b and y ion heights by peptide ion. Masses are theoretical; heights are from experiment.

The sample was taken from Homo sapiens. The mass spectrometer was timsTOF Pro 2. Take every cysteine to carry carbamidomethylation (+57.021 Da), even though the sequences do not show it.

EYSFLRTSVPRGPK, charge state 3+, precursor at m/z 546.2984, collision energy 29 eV
<peaks>
277.674 , 517 (y5 2+);
293.113 , 238 (b2);
492.743 , 212 (b8 2+);
499.299 , 421 (y9 2+);
554.341 , 941 (y5);
555.841 , 389 (y10 2+);
629.375 , 874 (y11 2+);
640.298 , 200 (b5);
653.409 , 209 (y6);
672.891 , 999 (y12 2+);
740.441 , 250 (y7);
754.423 , 636 (y13 2+);
841.489 , 264 (y8);
984.479 , 177 (b8);
1083.547 , 168 (b9)
</peaks>

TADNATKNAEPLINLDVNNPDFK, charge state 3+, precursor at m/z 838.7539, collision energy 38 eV
<peaks>
506.261 , 531 (y4);
531.267 , 961 (y9 2+);
557.262 , 749 (b11 2+);
588.288 , 493 (y10 2+);
613.804 , 968 (b12 2+);
620.304 , 150 (y5);
644.830 , 743 (y11 2+);
702.342 , 487 (b7);
727.368 , 812 (b14 2+);
734.347 , 144 (y6);
749.899 , 506 (y13 2+);
816.385 , 219 (b8);
833.415 , 961 (y7);
841.423 , 999 (b16 2+);
887.422 , 281 (b9);
948.442 , 293 (y8);
1005.000 , 425 (b19 2+);
1016.464 , 406 (b10);
1061.526 , 518 (y9);
1175.569 , 131 (y10);
1184.574 , 56 (b22 2+);
1226.601 , 506 (b12);
1288.653 , 306 (y11);
1339.685 , 300 (b13);
1401.737 , 56 (y12)
</peaks>

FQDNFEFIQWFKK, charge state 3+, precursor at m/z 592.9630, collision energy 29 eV
<peaks>
276.134 , 262 (b2);
304.681 , 41 (y4 2+);
391.161 , 295 (b3);
422.276 , 143 (y3);
498.787 , 161 (y7 2+);
505.204 , 160 (b4);
563.308 , 198 (y8 2+);
608.355 , 128 (y4);
636.842 , 260 (y9 2+);
652.273 , 102 (b5);
693.864 , 179 (y10 2+);
736.414 , 278 (y5);
751.377 , 999 (y11 2+);
781.315 , 155 (b6);
815.407 , 211 (y12 2+);
815.888 , 230 (b12 2+);
849.498 , 191 (y6);
928.384 , 105 (b7);
996.567 , 61 (y7);
1125.609 , 165 (y8);
1272.678 , 153 (y9)
</peaks>

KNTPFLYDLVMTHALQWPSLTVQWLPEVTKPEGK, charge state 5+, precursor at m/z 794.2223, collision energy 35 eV
<peaks>
344.193 , 320 (b3);
430.230 , 70 (y4);
492.772 , 384 (y9 2+);
549.314 , 300 (y10 2+);
558.325 , 128 (y5);
588.314 , 312 (b5);
596.324 , 315 (b10 2+);
642.353 , 457 (y11 2+);
659.372 , 201 (y6);
701.398 , 280 (b6);
706.383 , 405 (y12 2+);
755.917 , 323 (y13 2+);
758.441 , 154 (y7);
780.898 , 271 (b13 2+);
806.441 , 399 (y14 2+);
816.416 , 236 (b14 2+);
862.983 , 326 (y15 2+);
864.461 , 128 (b7);
872.958 , 111 (b15 2+);
887.483 , 352 (y8);
906.499 , 361 (y16 2+);
936.987 , 999 (b16 2+);
955.025 , 425 (y17 2+);
979.488 , 134 (b8);
984.536 , 489 (y9);
1030.027 , 399 (b17 2+);
1048.065 , 381 (y18 2+);
1092.572 , 192 (b9);
1097.620 , 157 (y10);
1122.070 , 332 (b19 2+);
1178.612 , 271 (b20 2+);
1229.135 , 195 (b21 2+);
1283.699 , 271 (y11);
1322.681 , 26 (b11);
1411.758 , 111 (y12)
</peaks>